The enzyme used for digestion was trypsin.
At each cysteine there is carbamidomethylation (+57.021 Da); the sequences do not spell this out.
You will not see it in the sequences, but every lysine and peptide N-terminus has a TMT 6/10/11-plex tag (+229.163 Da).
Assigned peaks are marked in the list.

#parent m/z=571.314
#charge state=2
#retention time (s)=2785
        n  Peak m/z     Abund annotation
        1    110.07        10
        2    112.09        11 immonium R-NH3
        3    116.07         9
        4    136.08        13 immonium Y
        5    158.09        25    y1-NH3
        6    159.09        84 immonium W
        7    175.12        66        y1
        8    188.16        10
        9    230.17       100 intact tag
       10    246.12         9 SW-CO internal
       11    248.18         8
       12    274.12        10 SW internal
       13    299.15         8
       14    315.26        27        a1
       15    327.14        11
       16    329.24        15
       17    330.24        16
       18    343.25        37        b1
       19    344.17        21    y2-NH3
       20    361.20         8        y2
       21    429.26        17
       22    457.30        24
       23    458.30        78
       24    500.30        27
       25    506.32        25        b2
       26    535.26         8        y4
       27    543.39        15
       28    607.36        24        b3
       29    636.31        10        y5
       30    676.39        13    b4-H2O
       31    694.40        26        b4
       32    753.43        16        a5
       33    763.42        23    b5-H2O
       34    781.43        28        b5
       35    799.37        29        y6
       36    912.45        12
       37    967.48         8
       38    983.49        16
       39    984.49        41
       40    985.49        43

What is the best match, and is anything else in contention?
1. LYTSSWR: firm

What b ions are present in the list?
b1, b2, b3, b4 and b5.

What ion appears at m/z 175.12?
m/z 175.12 is assigned as y1, that is, the last residue (R), charge 1+.

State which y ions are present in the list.
y1, y2, y4, y5 and y6.